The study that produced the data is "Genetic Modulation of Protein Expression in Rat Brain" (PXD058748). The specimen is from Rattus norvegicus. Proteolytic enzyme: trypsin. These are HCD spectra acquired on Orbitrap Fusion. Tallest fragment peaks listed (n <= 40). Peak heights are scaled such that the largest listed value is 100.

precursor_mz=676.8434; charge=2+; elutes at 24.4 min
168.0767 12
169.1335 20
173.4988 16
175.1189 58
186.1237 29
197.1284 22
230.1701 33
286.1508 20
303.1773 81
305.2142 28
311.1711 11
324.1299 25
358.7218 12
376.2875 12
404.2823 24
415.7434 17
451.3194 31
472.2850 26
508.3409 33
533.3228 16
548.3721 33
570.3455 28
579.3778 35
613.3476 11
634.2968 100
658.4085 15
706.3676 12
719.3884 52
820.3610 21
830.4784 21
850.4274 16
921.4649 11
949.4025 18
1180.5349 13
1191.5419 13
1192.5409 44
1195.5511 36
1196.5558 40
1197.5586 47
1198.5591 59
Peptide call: (tmtpro)-VEADMAEQR (secure)
Mods: a TMTpro tag on the N-terminus | Chemical formula: C49[13C]7H94N14[15N]2O20S | Monoisotopic mass: 1351.6727 Da | Error: -0.3 ppm | Matched intensity: 40% | Bond coverage: 7 of 8 | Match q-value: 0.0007 | Protein's organism: Rattus norvegicus | Observed mass: 1351.672 Da | Order not fixed by the main ion series: A3-D4
Ions assigned: y5 634.2968, y2 303.1773, y1 175.1189, b4 719.3884, cleaved tag 305.2142, b1 404.2823, y7 820.3610, y2-NH3 286.1508, y8 949.4025, b2 533.3228, b5 850.4274, a1 376.2875, b6 921.4649